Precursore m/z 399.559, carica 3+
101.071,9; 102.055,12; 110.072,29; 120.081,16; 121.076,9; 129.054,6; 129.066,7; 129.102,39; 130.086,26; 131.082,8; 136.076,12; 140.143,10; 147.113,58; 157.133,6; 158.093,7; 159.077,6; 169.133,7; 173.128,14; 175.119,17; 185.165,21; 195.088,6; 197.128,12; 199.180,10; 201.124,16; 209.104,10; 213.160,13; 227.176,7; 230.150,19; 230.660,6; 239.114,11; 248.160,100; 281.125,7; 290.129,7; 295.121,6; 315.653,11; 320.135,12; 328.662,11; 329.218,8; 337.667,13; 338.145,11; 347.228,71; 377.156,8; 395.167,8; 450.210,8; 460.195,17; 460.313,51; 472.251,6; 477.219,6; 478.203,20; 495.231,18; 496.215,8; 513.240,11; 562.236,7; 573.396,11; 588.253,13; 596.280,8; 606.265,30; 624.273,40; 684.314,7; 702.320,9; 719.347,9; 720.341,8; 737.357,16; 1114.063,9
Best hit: EAHGTQIIVTK
Probability: 0.99
Also possible: none
Chemical formula: C52H89N15O17; Calculated monoisotopic mass: 1195.6561 Da; Explained intensity: 71%; Bonds covered: 8 of 10; From protein: UPF0336 protein Rv0635 (Rv0635, P9WFK1); Precursor neutral mass: 1195.655 Da; Residues whose order the peaks leave open: E1-H3
Annotated peaks:
mz,ion
101.071,immonium Q
102.055,a1
110.072,immonium H
129.102,y1-H2O
130.086,y1-NH3
131.082,int(GT-CO)
147.113,y1
159.077,int(GT)
173.128,int(VT-CO)
185.165,int(IV-CO)
195.088,int(HG)
199.180,int(II-CO)
201.124,int(VT)
209.104,int(AH)
213.160,int(IV)
227.176,int(II)
230.150,y2-H2O
230.660,y4++
248.160,y2
320.135,b3-H2O
329.218,y3-H2O
338.145,b3
347.228,y3
377.156,b4-H2O
395.167,b4
460.313,y4
478.203,b5-H2O
496.215,b5
573.396,y5
596.280,a6
606.265,b6-H2O
624.273,b6
719.347,b7-H2O
737.357,b7

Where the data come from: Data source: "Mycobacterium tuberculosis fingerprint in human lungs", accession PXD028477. The study covers Homo sapiens and Mycobacterium tuberculosis H37Rv. Peptides were produced with trypsin as the protease. Run on Q Exactive HF-X.